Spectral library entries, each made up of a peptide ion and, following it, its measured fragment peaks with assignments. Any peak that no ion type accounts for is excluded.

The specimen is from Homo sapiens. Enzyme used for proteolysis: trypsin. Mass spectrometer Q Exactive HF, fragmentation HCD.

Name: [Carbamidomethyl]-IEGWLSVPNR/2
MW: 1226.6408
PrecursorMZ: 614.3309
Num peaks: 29
86.097 40 L/I immonium
87.056 2 N immonium
102.056 4 E immonium
143.118 100 a1
158.091 2 y1-NH3
159.091 13 W immonium
159.113 2 internal SV-CO
171.113 2 b1
173.129 2 internal LS-CO
175.119 13 y1
187.109 1 internal SV
197.128 2 internal VP
201.124 2 internal LS
212.104 2 internal PN
244.108 4 internal GW
272.159 23 a2
300.155 19 b2
357.177 19 b3
369.187 13 y3-NH3
386.214 17 y3
485.282 5 y4
515.261 2 a4
543.254 2 b4
572.314 23 y5
685.398 21 y6
871.470 6 y7
928.500 39 y8
1039.528 2 y9-H2O
1057.542 20 y9
Posterior probability: 85%

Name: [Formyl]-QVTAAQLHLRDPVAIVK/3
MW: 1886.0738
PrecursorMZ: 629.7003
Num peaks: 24
130.087 31 y1-NH3
147.113 42 y1
157.061 27 b1
228.135 44 a2
238.118 10 b2-H2O
246.181 46 y2
256.129 52 b2
268.166 11 internal PVA
339.166 63 b3-H2O
357.177 21 b3
359.264 7 y3
410.204 22 b4-H2O
430.303 20 y4
565.306 9 b10-NH3(2+)
574.346 8 y10(2+)
624.033 20 prec-NH3(3+)
626.426 45 y6
694.918 32 y12(2+)
730.444 64 y13(2+)
756.403 13 b14-NH3(2+)
764.918 11 b14(2+)
765.962 76 y14(2+)
807.971 11 y15-NH3(2+)
816.484 100 y15(2+)
Posterior probability: 90%